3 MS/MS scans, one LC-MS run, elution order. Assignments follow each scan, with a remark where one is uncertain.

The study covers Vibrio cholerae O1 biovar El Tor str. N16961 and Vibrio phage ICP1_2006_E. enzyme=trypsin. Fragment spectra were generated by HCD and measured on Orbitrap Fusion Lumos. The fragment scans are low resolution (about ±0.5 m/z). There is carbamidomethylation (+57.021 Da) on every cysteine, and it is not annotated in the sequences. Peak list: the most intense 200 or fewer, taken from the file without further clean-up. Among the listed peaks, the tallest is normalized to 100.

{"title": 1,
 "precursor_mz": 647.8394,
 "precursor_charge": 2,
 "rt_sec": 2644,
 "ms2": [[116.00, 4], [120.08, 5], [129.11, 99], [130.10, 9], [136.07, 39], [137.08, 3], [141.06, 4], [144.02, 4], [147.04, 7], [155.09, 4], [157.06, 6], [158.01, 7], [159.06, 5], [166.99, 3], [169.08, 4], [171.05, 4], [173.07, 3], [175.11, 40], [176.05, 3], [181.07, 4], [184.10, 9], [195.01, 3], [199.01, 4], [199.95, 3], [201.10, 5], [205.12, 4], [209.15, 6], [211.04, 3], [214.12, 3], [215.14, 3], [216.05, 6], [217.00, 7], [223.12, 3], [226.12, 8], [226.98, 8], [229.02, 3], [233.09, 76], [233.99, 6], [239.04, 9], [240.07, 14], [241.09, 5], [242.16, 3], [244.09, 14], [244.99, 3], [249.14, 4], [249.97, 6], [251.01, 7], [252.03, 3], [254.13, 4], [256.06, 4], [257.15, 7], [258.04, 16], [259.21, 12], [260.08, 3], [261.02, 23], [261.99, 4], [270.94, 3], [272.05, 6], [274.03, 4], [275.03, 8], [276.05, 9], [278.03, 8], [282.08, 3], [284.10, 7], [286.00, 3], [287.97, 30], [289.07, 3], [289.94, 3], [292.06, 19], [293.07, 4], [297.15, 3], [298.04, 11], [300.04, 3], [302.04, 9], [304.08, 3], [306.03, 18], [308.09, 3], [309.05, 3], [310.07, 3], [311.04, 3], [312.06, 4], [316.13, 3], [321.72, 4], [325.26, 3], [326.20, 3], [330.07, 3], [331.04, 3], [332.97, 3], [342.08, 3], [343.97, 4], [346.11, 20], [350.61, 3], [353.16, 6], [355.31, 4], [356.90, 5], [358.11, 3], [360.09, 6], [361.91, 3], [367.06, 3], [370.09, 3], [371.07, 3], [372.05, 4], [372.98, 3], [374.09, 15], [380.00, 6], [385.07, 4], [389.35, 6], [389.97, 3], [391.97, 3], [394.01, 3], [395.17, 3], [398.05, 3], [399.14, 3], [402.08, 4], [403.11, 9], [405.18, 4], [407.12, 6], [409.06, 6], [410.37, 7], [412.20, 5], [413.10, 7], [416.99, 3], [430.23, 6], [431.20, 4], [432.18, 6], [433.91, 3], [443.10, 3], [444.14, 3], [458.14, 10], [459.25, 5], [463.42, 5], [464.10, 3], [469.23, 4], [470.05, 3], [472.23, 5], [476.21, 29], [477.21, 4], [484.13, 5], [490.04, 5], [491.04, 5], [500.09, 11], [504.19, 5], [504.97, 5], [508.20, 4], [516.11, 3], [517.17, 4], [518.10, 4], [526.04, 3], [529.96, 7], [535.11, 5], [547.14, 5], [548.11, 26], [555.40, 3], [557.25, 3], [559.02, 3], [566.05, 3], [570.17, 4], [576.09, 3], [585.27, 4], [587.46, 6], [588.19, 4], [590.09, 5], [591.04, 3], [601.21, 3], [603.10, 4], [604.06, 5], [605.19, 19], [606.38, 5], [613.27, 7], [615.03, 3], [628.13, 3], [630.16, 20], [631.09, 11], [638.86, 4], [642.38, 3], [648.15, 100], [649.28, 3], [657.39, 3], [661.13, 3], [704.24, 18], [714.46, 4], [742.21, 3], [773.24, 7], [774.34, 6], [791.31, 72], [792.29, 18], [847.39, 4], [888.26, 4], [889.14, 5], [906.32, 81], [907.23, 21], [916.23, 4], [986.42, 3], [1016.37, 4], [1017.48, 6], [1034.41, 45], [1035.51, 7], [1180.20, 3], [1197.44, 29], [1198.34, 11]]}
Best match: PYKN[Deamidated]SVESITR
Estimated probability: 0.99
PTMs: deamidation on N4 | Chemical formula: C56H91N15O20 | Error: +6.0 ppm
Fragment ions: 175.11 (y1) | 276.05 (y2) | 476.21 (y4) | 605.19 (y5) | 704.24 (y6) | 791.31 (y7) | 906.32 (y8) | 1034.41 (y9) | 1197.44 (y10) | 261.02 (b2) | 504.19 (b4) | 258.04 (y2-H2O) | 458.14 (y4-H2O) | 1016.37 (y9-H2O) | 233.09 (a2) | 136.07 (imm(Y)) | 477.21 (y4 isotope) | 606.38 (y5 isotope) | 792.29 (y7 isotope) | 907.23 (y8 isotope) | 1035.51 (y9 isotope) | 1198.34 (y10 isotope)

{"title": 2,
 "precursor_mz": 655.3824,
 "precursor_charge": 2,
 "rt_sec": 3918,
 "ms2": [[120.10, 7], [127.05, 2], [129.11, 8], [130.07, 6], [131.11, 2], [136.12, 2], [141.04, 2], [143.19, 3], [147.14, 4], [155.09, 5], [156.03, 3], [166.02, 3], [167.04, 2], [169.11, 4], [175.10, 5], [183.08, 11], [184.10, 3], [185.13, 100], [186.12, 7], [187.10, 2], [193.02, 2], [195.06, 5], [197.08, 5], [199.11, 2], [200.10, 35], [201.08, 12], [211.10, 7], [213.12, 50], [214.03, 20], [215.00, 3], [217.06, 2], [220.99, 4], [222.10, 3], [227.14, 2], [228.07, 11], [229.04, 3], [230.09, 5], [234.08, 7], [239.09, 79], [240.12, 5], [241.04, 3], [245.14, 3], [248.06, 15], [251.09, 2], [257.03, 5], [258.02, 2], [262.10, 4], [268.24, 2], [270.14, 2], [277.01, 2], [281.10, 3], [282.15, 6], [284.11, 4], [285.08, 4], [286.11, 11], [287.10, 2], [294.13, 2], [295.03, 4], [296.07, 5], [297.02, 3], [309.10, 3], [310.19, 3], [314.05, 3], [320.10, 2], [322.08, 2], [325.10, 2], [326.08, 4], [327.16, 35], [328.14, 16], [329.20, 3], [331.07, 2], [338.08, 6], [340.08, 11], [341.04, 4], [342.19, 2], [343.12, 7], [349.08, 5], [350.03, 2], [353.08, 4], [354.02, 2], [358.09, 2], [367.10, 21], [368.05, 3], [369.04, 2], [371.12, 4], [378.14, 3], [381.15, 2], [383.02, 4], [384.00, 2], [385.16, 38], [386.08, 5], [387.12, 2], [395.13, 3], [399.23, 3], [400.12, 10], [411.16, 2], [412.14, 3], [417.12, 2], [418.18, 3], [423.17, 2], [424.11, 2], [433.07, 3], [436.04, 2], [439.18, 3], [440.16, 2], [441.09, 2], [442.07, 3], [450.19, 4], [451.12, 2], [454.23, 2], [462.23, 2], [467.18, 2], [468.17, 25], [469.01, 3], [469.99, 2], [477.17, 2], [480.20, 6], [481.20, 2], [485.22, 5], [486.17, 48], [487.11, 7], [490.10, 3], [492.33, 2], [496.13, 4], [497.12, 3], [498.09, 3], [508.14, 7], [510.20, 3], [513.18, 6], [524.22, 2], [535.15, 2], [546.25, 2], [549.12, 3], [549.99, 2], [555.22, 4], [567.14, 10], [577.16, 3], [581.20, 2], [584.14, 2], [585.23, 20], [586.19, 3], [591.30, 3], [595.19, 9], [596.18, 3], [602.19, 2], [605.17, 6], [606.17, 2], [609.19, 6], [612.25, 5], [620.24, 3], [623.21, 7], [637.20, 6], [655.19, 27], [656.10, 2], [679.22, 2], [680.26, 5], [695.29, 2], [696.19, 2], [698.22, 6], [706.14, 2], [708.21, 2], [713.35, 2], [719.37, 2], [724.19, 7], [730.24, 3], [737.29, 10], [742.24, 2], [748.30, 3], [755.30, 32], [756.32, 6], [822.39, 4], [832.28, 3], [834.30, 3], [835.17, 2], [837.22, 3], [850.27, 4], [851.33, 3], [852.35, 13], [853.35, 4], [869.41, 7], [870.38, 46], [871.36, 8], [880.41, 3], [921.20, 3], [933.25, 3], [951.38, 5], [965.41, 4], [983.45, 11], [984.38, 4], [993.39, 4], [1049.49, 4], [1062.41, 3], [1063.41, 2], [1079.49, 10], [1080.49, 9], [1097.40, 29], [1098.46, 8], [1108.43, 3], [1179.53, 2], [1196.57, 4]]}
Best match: IVNIN[Deamidated]GLVTHTK
Estimated probability: 0.99
PTMs: deamidation on N5 | Chemical formula: C58H100N16O18 | Error: +7.7 ppm
Fragment ions: 248.06 (y2) | 385.16 (y3) | 486.17 (y4) | 585.23 (y5) | 755.30 (y7) | 870.38 (y8) | 983.45 (y9) | 1097.40 (y10) | 1196.57 (y11) | 213.12 (b2) | 327.16 (b3) | 555.22 (b5) | 612.25 (b6) | 1062.41 (b10) | 230.09 (y2-H2O) | 367.10 (y3-H2O) | 468.17 (y4-H2O) | 567.14 (y5-H2O) | 737.29 (y7-H2O) | 852.35 (y8-H2O) | 965.41 (y9-H2O) | 1079.49 (y10-H2O) | 195.06 (b2-H2O) | 309.10 (b3-H2O) | 423.17 (b4-NH3) | 595.19 (b6-NH3) | 185.13 (a2) | 386.08 (y3 isotope) | 469.01 (y4-H2O isotope) | 487.11 (y4 isotope) | 586.19 (y5 isotope) | 596.18 (b6-NH3 isotope) | 756.32 (y7 isotope) | 871.36 (y8 isotope) | 984.38 (y9 isotope) | 1063.41 (b10 isotope) | 1098.46 (y10 isotope)

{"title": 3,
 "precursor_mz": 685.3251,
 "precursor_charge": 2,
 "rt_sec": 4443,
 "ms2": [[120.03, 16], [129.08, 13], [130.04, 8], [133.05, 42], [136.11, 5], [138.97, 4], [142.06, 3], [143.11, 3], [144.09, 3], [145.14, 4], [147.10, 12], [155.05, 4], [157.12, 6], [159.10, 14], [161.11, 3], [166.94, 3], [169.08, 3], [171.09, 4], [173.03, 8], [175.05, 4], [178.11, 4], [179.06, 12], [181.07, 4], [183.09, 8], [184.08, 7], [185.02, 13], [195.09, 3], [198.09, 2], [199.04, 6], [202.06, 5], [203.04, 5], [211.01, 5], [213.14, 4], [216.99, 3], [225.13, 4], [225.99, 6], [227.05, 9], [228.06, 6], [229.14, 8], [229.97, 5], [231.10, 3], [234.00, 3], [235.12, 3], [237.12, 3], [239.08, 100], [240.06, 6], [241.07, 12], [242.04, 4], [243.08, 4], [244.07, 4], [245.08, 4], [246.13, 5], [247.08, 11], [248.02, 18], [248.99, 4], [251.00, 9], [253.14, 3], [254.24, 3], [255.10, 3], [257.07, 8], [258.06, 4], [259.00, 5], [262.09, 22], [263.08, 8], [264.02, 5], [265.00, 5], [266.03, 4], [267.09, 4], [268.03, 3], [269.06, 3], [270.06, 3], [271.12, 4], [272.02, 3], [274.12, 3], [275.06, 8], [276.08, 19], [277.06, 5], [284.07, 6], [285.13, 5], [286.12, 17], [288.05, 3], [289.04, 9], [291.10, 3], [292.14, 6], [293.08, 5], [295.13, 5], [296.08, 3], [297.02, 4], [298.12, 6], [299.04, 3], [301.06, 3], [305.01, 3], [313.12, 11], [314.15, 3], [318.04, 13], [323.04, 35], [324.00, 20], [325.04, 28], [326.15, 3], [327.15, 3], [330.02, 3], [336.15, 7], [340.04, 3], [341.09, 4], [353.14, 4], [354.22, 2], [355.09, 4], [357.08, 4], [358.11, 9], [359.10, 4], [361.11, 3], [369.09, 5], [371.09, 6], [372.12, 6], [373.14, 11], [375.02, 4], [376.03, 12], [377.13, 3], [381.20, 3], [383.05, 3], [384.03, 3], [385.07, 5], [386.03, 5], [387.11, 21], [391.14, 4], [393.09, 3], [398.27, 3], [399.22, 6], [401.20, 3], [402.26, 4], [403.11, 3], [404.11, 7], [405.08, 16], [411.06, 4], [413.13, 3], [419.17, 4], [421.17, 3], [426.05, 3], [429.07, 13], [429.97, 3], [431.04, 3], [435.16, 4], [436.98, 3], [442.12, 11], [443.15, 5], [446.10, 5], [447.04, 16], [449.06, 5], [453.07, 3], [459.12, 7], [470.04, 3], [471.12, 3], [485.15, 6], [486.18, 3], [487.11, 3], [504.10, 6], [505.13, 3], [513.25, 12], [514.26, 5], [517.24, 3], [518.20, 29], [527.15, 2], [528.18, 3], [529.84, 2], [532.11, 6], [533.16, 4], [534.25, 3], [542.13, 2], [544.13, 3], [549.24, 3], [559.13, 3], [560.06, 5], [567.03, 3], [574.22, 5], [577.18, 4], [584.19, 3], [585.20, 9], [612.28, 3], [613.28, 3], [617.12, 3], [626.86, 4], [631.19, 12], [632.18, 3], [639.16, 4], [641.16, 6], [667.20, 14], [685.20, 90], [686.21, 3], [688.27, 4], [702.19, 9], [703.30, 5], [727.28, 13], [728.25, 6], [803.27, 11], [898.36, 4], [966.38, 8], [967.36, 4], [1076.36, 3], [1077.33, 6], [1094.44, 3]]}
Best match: no confident match